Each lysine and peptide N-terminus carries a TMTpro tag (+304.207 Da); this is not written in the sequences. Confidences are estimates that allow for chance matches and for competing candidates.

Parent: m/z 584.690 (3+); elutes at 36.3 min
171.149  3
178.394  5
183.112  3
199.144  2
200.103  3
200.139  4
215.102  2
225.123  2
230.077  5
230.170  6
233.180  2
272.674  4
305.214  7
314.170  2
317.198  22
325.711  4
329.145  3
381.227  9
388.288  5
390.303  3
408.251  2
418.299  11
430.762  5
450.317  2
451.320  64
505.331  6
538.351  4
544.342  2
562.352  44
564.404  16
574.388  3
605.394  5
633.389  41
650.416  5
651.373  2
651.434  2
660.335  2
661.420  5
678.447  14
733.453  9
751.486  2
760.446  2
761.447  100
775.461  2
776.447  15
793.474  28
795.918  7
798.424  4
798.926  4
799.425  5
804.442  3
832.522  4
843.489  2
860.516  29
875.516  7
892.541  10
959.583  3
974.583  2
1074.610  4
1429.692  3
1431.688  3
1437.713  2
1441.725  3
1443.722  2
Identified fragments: 171.149 internal-VV-CO, 199.144 internal-VV, 200.103 internal-AQ, 215.102 internal-VD, 230.077 internal-DN, 305.214 tag ion, 314.170 internal-VVD, 329.145 internal-VDN, 390.303 a1, 418.299 b1, 451.320 y1, 505.331 b2, 544.342 b3-H2O, 562.352 b3, 564.404 y2, 605.394 a4, 633.389 b4, 661.420 y3-NH3, 678.447 y3, 733.453 a5, 761.447 b5, 775.461 y4-H2O, 776.447 y4-NH3, 793.474 y4, 832.522 a6, 843.489 b6-NH3, 860.516 b6, 875.516 y5-NH3, 892.541 y5, 959.583 b7, 974.583 y6-NH3, 1074.610 b8
Candidate sequences:
* LSGAQVVDNLK - 99%
PTMs: only the fixed ones
Share of listed intensity explained: 77%
Bonds covered: 10 of 10
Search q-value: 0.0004
Stretches of unproven order: none

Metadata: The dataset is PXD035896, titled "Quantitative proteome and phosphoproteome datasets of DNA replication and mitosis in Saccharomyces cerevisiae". Taxonomy: Saccharomyces cerevisiae. The peptides come from proteins digested with trypsin. Fragmented using HCD.